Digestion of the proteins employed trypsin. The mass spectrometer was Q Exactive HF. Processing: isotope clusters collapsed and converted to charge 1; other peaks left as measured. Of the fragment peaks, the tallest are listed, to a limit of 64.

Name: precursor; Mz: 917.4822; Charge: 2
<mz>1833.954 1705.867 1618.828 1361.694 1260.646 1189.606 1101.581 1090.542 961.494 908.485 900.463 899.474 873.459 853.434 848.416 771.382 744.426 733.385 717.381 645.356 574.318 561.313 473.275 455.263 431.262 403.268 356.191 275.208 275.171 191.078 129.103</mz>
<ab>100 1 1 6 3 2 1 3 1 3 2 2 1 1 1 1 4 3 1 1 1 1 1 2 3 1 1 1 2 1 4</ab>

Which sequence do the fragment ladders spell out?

Charge 2+ and m/z 917.4822 put the neutral mass of the precursor at 1832.950 Da.

The y-ion series, read from the C-terminus, with a start of 19.018 (water plus a proton):
y2 275.208: +256.190 = perhaps K + K
y3 403.268: +128.060 = Q
y(n) 733.385: +330.117 = an unresolved gap
y(n) 848.416: +115.031 = D
y(n) 961.494: +113.078 = L/I
y(n) 1090.542: +129.048 = E
y(n) 1189.606: +99.064 = V
y(n) 1260.646: +71.040 = A
y(n) 1361.694: +101.048 = T
y(n) 1618.828: +257.134 = a gap that may be A + W, or E + K, or R + T (this step gives no order)
y(n) 1705.867: +87.039 = S
Gap from the last y ion to MH+: 128.09 = K

The b ions, taken from the N-terminus, build up from a proton (1.007):
b(n) 473.275: +472.268 = an unresolved gap
b(n) 574.318: +101.043 = T
b(n) 645.356: +71.038 = A
b(n) 744.426: +99.070 = V
b(n) 873.459: +129.033 = E
b(n) 1101.581: +228.122 = a gap that may be D + L/I, or E + V (this step gives no order)

These steps get as far as KS<gap 257.134>TAVELD<gap 330.117>Q<gap 256.190>, leaving the gaps open. L = Leu or Ile.

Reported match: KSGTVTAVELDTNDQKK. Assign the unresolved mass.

The gap of 257.134 is GTV, calculated 257.138.
The gap of 330.117 is TND, calculated 330.118.
The gap of 256.190 is KK, calculated 256.190.
Whole peptide: calculated 1832.948 Da, measured 1832.950.

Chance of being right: 99%
Fragment assignments: y2 (275.208), y3 (403.268), y6 (733.385), y7 (848.416), y8 (961.494), y9 (1090.542), y10 (1189.606), y11 (1260.646), y12 (1361.694), y15 (1618.828), y16 (1705.867), y16++ (853.434), b5 (473.275), b6 (574.318), b7 (645.356), b8 (744.426), b9 (873.459), b11 (1101.581), y1-H2O (129.103), b4-H2O (356.191), b5-H2O (455.263), b15-H2O++ (771.382), prec-H2O++ (908.485), prec (1833.954)